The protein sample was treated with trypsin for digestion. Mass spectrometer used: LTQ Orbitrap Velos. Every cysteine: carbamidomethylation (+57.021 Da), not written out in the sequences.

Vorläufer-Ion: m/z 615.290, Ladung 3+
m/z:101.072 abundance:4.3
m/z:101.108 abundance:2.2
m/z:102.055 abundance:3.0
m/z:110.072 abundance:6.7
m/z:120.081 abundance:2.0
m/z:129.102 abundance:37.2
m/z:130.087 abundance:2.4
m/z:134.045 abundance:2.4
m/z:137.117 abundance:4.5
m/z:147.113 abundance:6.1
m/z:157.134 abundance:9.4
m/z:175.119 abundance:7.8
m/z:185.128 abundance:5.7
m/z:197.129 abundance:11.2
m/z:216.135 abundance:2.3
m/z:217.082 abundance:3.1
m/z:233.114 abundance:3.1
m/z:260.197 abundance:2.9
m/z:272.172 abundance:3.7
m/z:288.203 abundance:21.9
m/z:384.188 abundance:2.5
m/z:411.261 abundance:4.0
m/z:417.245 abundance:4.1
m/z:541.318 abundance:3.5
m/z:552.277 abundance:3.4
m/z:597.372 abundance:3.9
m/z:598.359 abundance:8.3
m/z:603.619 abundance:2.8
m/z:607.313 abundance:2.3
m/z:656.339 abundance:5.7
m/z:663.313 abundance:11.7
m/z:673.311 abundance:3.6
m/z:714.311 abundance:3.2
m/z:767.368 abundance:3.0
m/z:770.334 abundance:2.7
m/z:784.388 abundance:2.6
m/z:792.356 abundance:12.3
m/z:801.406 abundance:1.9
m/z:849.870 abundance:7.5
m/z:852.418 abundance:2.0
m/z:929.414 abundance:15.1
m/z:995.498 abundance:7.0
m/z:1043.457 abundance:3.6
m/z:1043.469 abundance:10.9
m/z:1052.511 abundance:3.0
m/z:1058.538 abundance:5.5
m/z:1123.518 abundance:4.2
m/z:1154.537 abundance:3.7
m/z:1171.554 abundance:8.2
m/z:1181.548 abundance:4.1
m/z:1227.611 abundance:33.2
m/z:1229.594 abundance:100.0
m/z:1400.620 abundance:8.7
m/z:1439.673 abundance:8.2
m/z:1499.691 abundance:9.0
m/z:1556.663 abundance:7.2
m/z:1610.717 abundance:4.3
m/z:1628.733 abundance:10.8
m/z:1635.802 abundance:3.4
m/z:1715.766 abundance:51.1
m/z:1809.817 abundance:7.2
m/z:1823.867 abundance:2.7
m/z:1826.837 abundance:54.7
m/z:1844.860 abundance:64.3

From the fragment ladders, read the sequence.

The precursor's neutral mass is 1842.848 Da, given m/z 615.290 and charge 3+.

Series: y; read from: C-terminus; start: water plus a proton (19.018):
y1 175.119: +156.101 = R
y2 288.203: +113.084 = L/I
y3 417.245: +129.042 = E
y5 663.313: +246.068 = a gap that could be D + M
y6 792.356: +129.043 = E
y7 929.414: +137.058 = H
y8 1043.457: +114.043 = N
y9 1171.554: +128.097 = K
y11 1400.620: +229.066 = a gap that could be D + N
y12 1499.691: +99.071 = V
y13 1628.733: +129.042 = E
y14 1715.766: +87.033 = S
From the final y ion to the full peptide (MH+): 128.09 = K

Here is the b series, read from the N-terminus and starting from a proton (1.007):
b2 216.135: +215.128 = a gap that could be K + S
b ion 673.311: +457.176 = unidentified residues
b ion 801.406: +128.095 = K
b ion 1052.511: +251.105 = a gap that could be H + N
b ion 1181.548: +129.037 = E
b ion 1556.663: +375.115 = unidentified residues
Subtracting water and the last b ion from MH+: 269.18 = a gap that could be L/I + R

These singly charged ions give only part of the sequence: KSEV<229.066>KNHE<246.068>ELR. Read L as L or I.

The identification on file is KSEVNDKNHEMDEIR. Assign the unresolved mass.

229.066 = ND (calculated 229.070)
246.068 = MD (calculated 246.067)
Whole peptide: calculated 1842.853 Da, measured 1842.848.

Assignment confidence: 0.99
Assigned peaks:
175.12	y1
288.20	y2
417.25	y3
663.31	y5
792.36	y6
929.41	y7
1043.46	y8
1171.55	y9
1400.62	y11
1499.69	y12
1628.73	y13
1715.77	y14
216.14	b2
673.31	b6
801.41	b7
1052.51	b9
1181.55	b10
714.31	b12++
1556.66	b13
1610.72	y13-H2O
849.87	y14-NH3++
784.39	b7-NH3
101.11	a1
102.06	immonium E
110.07	immonium H